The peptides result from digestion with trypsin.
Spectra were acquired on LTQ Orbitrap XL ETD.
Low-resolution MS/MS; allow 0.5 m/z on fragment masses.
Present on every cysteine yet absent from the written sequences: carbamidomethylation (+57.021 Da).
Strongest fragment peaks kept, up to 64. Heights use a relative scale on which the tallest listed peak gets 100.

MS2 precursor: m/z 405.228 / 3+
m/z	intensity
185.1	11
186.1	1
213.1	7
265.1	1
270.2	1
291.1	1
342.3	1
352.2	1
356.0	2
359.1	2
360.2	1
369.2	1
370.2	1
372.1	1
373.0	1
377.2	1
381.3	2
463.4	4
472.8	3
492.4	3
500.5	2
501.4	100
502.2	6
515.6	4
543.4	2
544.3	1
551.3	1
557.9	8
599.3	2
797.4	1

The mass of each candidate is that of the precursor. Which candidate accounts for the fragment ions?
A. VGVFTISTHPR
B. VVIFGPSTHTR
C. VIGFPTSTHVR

Candidate C: VIGFPTSTHVR.

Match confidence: confident, 99%
Matched peaks: 185.1 -> a2, 213.1 -> b2, 472.8 -> y8²⁺, 492.4 -> y9-H2O²⁺, 501.4 -> y9²⁺, 557.9 -> y10²⁺, 599.3 -> y5